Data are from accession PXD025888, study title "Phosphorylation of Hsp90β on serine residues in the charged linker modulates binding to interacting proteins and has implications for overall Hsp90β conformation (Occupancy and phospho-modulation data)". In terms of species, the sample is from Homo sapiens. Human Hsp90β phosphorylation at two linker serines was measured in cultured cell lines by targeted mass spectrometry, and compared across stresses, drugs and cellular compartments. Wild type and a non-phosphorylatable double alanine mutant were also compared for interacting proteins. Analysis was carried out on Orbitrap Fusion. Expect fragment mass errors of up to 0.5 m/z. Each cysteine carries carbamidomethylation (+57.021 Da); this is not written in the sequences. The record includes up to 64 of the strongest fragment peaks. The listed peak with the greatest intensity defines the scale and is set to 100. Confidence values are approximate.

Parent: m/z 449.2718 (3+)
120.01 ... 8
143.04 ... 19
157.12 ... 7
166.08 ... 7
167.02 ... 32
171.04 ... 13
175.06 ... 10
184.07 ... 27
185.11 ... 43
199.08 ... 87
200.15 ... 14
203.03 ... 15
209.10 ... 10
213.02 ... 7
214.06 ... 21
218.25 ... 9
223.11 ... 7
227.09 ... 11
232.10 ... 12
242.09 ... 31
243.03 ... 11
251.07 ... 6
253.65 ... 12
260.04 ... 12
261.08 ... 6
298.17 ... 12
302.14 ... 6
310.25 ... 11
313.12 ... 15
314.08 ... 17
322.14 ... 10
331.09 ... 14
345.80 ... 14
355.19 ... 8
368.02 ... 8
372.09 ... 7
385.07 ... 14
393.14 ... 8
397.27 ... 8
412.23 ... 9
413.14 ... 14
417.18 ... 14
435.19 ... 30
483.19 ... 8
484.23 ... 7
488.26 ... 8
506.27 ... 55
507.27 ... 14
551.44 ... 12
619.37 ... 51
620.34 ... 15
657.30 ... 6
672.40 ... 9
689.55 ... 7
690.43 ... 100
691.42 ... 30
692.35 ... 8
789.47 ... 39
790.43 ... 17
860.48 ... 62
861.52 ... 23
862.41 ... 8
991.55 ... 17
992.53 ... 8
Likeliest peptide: LIQMAVALAHIR[Label:13C(6)15N(4)]
Match confidence: very strong
Mods: a heavy SILAC label on R12 | Elemental formula: C54[13C]6H106N14[15N]4O14S | Monoisotopic mass: 1344.7939 Da | Mass error: -0.3 ppm | Intensity explained: 62% | Source protein: 2',5'-phosphodiesterase 12 (PDE12, Q6L8Q7) | Protein positions: 468-479 | Observed mass: 1344.794 Da | Order taken from the database: none
Identified fragments: 167.02 y1-H2O, 185.11 y1, 199.08 a2, 209.10 b2-H2O, 218.25 y3^2, 227.09 b2, 253.65 y4^2, 298.17 y2, 310.25 y5^2, 345.80 y6^2, 355.19 b3, 435.19 y3, 488.26 y4-H2O, 506.27 y4, 507.27 y4 M+1, 619.37 y5, 620.34 y5 M+1, 690.43 y6, 691.42 y6 M+1, 789.47 y7, 790.43 y7 M+1, 860.48 y8, 861.52 y8 M+1, 991.55 y9, 992.53 y9 M+1